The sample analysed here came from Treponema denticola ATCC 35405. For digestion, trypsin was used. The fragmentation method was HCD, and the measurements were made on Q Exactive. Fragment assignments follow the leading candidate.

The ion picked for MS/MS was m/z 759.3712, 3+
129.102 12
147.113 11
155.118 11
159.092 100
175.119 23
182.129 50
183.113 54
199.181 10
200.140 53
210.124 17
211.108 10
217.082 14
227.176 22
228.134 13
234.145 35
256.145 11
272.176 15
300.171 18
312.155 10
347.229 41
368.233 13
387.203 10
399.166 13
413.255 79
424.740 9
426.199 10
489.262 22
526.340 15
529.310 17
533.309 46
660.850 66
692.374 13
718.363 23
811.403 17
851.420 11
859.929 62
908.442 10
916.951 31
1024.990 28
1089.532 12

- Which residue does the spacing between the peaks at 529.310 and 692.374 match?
  The gap equals 163.064 and corresponds to tyrosine (Y), which has a residue mass of 163.063.

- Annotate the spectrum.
  m/z 175.119: y1 +R
m/z 529.310: y5
m/z 692.374: y6 +Y
m/z 424.740: y7²⁺ +R
m/z 489.262: y8²⁺ +E
m/z 660.850: y11²⁺ +TIE
m/z 718.363: y12²⁺ +D
m/z 811.403: y13²⁺ +W
m/z 859.929: y14²⁺ +P
m/z 916.951: y15²⁺ +N
m/z 1024.990: y17²⁺ +TD
m/z 228.134: b2 +QV
m/z 1089.532: y9-NH3
m/z 851.420: y14-NH3²⁺
m/z 908.442: y15-NH3²⁺
m/z 210.124: b2-H2O
m/z 211.108: b2-NH3
m/z 312.155: b3-NH3
m/z 426.199: b4-H2O
m/z 200.140: a2
m/z 217.082: int. TD
m/z 399.166: int. PWD
m/z 159.092: Imm-W

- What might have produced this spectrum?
  QVTDNPWDTIEERYPVGTR (prob. 99%)

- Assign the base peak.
  You are looking at Imm-W at m/z 159.092, which corresponds to the immonium ion of tryptophan.